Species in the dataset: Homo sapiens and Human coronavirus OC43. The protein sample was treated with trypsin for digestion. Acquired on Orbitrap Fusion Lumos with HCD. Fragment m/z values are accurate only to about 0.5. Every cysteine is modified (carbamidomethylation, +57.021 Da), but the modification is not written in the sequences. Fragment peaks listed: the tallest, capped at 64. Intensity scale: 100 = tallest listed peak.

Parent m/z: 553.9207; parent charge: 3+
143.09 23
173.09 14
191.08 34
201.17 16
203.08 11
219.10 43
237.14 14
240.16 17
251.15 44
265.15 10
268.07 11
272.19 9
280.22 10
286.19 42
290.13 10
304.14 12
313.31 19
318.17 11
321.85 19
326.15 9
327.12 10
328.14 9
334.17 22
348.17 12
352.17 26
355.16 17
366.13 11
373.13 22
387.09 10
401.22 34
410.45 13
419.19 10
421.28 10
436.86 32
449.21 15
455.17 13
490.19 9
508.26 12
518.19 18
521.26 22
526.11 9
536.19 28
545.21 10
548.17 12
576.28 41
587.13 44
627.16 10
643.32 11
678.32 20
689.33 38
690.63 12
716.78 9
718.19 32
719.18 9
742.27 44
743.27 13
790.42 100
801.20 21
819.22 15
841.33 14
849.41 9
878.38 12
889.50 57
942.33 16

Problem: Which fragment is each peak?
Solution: y5 627.16; y6 +D 742.27; y7 +V 841.33; y7^2 421.28; y8 +T 942.33; b2 +RD 272.19; b3^2 +E 201.17; b4 +W 587.13; b5 +M 718.19; b6 +T 819.22; b6^2 410.45; a3 373.13; b3 or b6-H2O^2 401.22; precursor-H2O^3 548.17; b5 isotope 719.18; y6 isotope 743.27

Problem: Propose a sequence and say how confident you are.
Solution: RDEWMTVDFM[Oxidation]SVK
Assignment confidence: 99%

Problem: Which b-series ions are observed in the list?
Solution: b2, b3, b4, b5 and b6.

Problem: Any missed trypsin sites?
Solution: Count: 1. Location: after R1.

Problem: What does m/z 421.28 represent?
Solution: What appears at m/z 421.28 is y7^2, namely the last 7 residues (VDFMSVK), charge 2+.

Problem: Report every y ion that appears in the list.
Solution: y5, y6, y7 and y8.